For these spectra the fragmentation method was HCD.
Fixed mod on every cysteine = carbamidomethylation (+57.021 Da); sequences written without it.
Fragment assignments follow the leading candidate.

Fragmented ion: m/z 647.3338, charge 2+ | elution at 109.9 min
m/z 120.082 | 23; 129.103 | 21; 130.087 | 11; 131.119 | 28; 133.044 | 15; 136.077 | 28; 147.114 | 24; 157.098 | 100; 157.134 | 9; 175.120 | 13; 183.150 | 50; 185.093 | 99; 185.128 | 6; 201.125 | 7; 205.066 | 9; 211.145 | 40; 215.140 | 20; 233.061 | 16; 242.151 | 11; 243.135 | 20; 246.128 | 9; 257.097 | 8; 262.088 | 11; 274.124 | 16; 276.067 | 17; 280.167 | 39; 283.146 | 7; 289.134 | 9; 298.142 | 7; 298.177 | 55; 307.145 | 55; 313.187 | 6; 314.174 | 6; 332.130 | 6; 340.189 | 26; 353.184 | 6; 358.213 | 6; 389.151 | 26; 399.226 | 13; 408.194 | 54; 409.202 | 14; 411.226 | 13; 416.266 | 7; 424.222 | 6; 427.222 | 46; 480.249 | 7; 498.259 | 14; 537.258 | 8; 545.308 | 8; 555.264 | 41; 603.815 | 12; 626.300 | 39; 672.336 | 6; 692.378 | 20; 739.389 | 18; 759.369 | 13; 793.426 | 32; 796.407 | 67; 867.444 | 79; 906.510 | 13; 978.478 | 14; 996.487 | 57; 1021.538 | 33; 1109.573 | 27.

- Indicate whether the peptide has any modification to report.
  Nope.

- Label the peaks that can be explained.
  157.098 a2; 185.093 b2; 867.444 y8; 796.407 y7; 996.487 y9; 307.145 y2; 298.177 b3; 408.194 y3; 183.150 PL-CO internal; 427.222 b4; 555.264 y4; 211.145 PL internal; 280.167 b3-H2O; 626.300 y5; 1109.573 y10; 340.189 PLE internal; 147.114 y1; 120.082 Imm-F; 129.103 y1-H2O; 215.140 LE-CO internal; 243.135 LE internal; 133.044 Imm-C(cam); 978.478 y9-H2O; 498.259 b5; 399.226 a4; 411.226 PLEA internal; 603.815 y11++; 242.151 AGL internal; 130.087 y1-NH3; 262.088 TC internal; 289.134 y2-H2O; 157.134 LA-CO internal; 480.249 b5-H2O; 313.187 AGLA internal; 185.128 LA internal; 314.174 LEA internal

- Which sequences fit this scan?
  SPLEAGLAFTCK 99%

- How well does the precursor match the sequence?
  m/z (calc) = 647.3290; error = +7.4 ppm.

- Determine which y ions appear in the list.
  y1, y2, y3, y4, y5, y7, y8, y9, y10 and y11.

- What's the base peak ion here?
  m/z 157.098 is assigned as a2, that is, the first 2 residues (SP), charge 1+, minus CO.

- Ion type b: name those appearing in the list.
  b2, b3, b4 and b5.